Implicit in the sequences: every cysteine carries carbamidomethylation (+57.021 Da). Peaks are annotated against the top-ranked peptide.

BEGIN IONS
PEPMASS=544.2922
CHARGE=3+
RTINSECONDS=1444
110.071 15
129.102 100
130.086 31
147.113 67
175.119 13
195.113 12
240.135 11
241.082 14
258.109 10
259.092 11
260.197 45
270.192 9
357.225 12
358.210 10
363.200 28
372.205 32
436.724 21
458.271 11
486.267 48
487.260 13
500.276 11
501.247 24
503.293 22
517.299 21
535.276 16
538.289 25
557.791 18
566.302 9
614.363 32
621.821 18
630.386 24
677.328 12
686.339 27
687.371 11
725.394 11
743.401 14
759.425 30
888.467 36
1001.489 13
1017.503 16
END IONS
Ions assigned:
- y1 +K, 147.11
- y2 +L, 260.20
- y4 +QE, 517.30
- y5 +I, 630.39
- y6 +E, 759.43
- y7 +E, 888.47
- y8 +E, 1017.50
- b2 +RL, 270.19
- b3 +S, 357.23
- b4 +E, 486.27
- b5 +K, 614.36
- b6 +E, 743.40
- b6++, 372.21
- b7++ +E, 436.72
- b8 +E, 1001.49
- b8++, 501.25
- b9++ +I, 557.79
- b10++ +Q, 621.82
- b11++ +E, 686.34
- y1-H2O, 129.10
- y1-NH3, 130.09
- y4-NH3, 500.28
- b6-H2O, 725.39
- b6-H2O++, 363.20
- b11-H2O++, 677.33
- a4, 458.27
- prec-H2O+++, 538.29
- int. EE-H2O, 241.08
- int. QE, 258.11
- int. EE, 259.09
Peptide call: RLSEKEEEIQELK (prob. 99%)
Molecular formula: C69H119N19O26; Calculated mass: 1629.8574 Da; Precursor mass error: -1.6 ppm; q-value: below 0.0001; Observed mass: 1629.855 Da

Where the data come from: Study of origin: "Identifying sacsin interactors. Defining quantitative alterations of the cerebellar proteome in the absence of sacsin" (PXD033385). The study covers Homo sapiens and Mus musculus. Conditions of this sample: strain: C57BL/6; material: cerebellum; genotype: wild type; extract: whole tissue lysate (8 M urea); method: Orbitrap Exploris 480. Protease used: trypsin. The spectra were recorded with HCD fragmentation.